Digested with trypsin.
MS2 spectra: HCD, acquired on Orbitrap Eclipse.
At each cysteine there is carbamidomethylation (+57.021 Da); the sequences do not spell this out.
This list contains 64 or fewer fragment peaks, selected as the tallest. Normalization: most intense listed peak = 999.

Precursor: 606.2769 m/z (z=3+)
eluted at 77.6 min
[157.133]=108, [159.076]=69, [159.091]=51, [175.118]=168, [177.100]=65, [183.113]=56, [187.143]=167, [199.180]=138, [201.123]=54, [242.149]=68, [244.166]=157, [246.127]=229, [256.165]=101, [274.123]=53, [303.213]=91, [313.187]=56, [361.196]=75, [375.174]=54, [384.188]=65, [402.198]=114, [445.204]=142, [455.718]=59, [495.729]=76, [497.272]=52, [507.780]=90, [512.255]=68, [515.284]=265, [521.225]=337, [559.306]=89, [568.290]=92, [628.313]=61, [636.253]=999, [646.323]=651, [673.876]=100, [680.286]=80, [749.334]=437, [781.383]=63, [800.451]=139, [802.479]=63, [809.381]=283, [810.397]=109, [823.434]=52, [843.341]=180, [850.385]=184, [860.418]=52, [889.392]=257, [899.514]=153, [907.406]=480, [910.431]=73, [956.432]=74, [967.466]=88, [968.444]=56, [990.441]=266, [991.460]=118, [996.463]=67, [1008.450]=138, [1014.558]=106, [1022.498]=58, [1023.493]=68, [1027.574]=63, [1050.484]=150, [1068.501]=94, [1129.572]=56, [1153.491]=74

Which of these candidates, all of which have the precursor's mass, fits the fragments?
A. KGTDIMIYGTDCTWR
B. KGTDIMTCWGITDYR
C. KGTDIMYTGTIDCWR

Best fit: C
Tally of matched b and y ions: 5 for A, 7 for B and 17 for C.

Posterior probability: 90%
Peak identities:
m/z 159.076: GT internal
m/z 159.091: imm W
m/z 175.118: y1
m/z 361.196: y2
m/z 375.174: y5^2
m/z 384.188: b4-18
m/z 402.198: b4
m/z 445.204: y7-18^2
m/z 455.718: b8^2
m/z 495.729: y8-18^2
m/z 497.272: b5-18
m/z 515.284: b5
m/z 521.225: y3
m/z 628.313: b6-18
m/z 636.253: y4
m/z 646.323: b6
m/z 749.334: y5
m/z 781.383: a7
m/z 809.381: b7
m/z 850.385: y6
m/z 889.392: y7-18
m/z 907.406: y7
m/z 910.431: b8
m/z 967.466: b9
m/z 990.441: y8-18
m/z 1008.450: y8
m/z 1050.484: b10-18
m/z 1068.501: b10
m/z 1153.491: y9-18
Further peaks fit a co-eluting peptide: ALQVLQSIDPK (2+, m/z 606.35): y2 244.166, b3 313.187, y5 559.306, y7 800.451, y8 899.514, y9 1027.574